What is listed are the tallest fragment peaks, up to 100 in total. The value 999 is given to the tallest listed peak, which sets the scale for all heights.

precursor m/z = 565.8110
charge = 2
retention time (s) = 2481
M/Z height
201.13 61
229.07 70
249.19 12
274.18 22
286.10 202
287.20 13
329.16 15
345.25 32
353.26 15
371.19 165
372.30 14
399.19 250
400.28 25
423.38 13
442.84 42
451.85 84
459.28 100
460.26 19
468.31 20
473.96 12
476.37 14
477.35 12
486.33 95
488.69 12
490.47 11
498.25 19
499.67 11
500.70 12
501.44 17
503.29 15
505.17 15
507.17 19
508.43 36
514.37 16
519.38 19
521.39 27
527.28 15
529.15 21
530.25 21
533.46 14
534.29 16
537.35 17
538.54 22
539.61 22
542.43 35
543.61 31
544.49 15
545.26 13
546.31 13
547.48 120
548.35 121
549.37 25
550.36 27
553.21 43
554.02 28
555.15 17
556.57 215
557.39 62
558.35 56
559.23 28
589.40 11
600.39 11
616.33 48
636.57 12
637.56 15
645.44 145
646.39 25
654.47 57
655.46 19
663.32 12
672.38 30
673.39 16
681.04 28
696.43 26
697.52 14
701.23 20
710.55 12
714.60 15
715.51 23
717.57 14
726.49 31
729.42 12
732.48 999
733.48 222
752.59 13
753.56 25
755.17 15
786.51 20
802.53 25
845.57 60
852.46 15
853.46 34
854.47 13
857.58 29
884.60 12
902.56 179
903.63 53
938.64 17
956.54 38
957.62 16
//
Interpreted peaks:
274.18,y2
345.25,y3
459.28,y4
645.44,y6
732.48,y7
845.57,y8
902.56,y9
451.85,y9²⁺
508.43,y10²⁺
229.07,b2
286.10,b3
399.19,b4
486.33,b5
672.38,b7
857.58,b9
956.54,b10
468.31,b5-H2O
654.47,b7-H2O
201.13,a2
371.19,a4
400.28,b4 iso1
460.26,y4 iso1
646.39,y6 iso1
655.46,b7-H2O iso1
673.39,b7 iso1
733.48,y7 iso1
903.63,y9 iso1
957.62,b10 iso1
Possible identities:
1) DLGISSVNAVR [high]
PTMs: none | Theoretical neutral mass: 1129.6091 Da | Precursor error: -1.5 ppm | Explained intensity: 62% | Neutral mass: 1129.607 Da | Stretches of unproven order: S6-V7

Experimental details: Recorded for this sample: run type: fraction series; organism: Methanosaeta and Candidatus Velamenicoccus archaeovorus (enrichment culture); material: cells; medium: methanogenic medium with limonene as carbon source; fraction: gel slice 02. The digestion used trypsin. How were the spectra acquired? On LTQ Orbitrap Velos, using CID. The fragment scans are low resolution (about ±0.5 m/z).